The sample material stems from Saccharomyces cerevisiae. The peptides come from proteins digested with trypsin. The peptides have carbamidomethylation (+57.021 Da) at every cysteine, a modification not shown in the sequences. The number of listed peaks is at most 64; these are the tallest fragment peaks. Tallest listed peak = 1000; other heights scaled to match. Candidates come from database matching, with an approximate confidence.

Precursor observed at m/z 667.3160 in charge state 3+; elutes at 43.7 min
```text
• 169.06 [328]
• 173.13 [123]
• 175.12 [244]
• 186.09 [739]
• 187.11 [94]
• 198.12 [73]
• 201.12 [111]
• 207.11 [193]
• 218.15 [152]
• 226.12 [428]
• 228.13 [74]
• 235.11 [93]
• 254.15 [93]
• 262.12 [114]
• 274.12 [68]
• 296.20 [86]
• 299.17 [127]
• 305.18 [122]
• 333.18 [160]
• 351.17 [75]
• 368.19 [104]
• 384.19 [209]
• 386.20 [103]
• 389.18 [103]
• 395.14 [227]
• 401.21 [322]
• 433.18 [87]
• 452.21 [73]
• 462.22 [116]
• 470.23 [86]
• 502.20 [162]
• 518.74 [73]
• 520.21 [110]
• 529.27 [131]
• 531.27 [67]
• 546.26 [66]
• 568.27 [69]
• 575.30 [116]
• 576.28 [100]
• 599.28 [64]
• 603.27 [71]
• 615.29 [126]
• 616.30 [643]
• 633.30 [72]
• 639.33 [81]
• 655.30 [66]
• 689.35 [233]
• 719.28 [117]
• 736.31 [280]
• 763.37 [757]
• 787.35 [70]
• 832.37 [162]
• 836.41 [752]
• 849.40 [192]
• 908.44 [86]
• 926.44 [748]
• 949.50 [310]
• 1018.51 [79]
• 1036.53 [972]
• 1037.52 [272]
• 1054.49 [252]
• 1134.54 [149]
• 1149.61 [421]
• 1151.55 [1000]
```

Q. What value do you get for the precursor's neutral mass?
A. 1998.926 Da, obtained as 3 × (m/z − 1.00728).

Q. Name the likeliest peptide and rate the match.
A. YACLNNLPQYFSQPER, 99%

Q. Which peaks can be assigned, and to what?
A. 1151.55: y9 | 763.37: y6 | 926.44: y7 | 616.30: y5 | 226.12: internal PQ | 401.21: y3 | 736.31: b6 | 1054.49: y8 | 175.12: y1 | 395.14: b3 | 384.19: y3-NH3 | 207.11: a2 | 849.40: b7 | 832.37: b7-NH3 | 529.27: y4 | 719.28: b6-NH3 | 389.18: internal PQY | 576.28: y9 2+ | 235.11: b2 | 228.13: internal LN | 198.12: internal PQ-CO | 518.74: y8-H2O 2+ | 274.12: internal CL | 599.28: y5-NH3
Another precursor seems to contribute: GQISIFNIEDAK, charge 2, m/z 667.85; its peaks: 186.09: b2 | 218.15: y2 | 299.17: b3 | 333.18: y3 | 386.20: b4 | 462.22: y4 | 575.30: y5 | 689.35: y6 | 836.41: y7 | 949.50: y8 | 1036.53: y9 | 1149.61: y10